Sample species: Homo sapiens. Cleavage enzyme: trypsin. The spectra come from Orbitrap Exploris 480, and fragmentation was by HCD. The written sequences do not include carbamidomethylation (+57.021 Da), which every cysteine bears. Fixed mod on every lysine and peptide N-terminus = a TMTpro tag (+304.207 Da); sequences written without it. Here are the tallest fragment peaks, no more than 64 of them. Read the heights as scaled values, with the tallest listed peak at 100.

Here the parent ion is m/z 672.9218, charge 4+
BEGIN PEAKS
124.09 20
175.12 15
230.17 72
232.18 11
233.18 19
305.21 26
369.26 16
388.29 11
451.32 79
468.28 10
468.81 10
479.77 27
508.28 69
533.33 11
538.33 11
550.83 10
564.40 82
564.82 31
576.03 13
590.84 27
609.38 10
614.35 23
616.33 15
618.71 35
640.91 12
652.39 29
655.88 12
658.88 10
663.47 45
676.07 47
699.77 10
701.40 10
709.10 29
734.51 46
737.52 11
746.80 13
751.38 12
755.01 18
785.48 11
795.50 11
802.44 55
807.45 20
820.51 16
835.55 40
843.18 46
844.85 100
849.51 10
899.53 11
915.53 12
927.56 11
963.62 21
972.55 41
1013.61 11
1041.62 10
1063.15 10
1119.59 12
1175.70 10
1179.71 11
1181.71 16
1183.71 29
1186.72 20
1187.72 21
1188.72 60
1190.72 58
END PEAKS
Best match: KAQEDKLQTAVLK
Estimated probability: 99%
Monoisotopic mass: 2687.6692 Da | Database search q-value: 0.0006 | Protein: Caldesmon (CALD1, Q05682) | Location: 422-434 | Species: Homo sapiens | Measured neutral mass: 2687.658 Da | Order not fixed by the main ion series: A2-Q3
Explained peaks: {"whole tag": 305.21, "b1++": 369.26, "y1": 451.32, "b3++": 468.81, "b4++": 533.33, "b6+++": 538.33, "y2": 564.40, "b7+++": 576.03, "b5++": 590.84, "b8+++": 618.71, "b9+++": 652.39, "y3": 663.47, "b10+++": 676.07, "b11+++": 709.10, "y4": 734.51, "b1": 737.52, "b12+++": 746.80, "y8++": 755.01, "y5": 835.55, "b8++": 927.56, "y6": 963.62, "b10++": 1013.61, "b11++": 1063.15}